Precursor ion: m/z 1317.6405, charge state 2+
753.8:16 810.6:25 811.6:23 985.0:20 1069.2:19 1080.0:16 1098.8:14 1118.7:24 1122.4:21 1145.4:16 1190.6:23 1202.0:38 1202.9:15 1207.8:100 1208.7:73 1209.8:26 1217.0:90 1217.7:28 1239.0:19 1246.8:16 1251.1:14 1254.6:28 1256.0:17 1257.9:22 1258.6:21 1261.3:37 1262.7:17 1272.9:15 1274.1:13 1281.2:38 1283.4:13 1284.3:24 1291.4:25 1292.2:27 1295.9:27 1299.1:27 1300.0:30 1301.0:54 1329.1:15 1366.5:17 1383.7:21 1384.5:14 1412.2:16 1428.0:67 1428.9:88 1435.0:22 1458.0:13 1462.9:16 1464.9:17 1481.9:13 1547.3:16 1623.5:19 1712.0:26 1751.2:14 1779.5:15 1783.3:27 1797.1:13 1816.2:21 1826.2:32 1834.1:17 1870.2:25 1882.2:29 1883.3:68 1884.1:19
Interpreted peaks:
y12	1207.8
y14	1435.0
y19	1882.2
b8	753.8
b9	810.6
b15	1428.0
y12-NH3	1190.6
b14-H2O	1295.9
y12 M+1	1208.7
Match: SLEPAPSAGPPPVINPGEASTSM(ox)QVQG, 60%; or anything else, 40%
Neutral mass: 2633.266 Da

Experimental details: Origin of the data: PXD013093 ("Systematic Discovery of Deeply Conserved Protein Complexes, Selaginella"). The sample comes from Selaginella moellendorffii. Experimental condition: run type: fraction series; material: green tissue; extract: native protein extract, size exclusion chromatography; fraction: SEC fraction 12. The enzyme used for digestion was trypsin. Measured on Orbitrap Fusion Lumos. Fragments were measured at unit resolution, so match them within 0.5 m/z.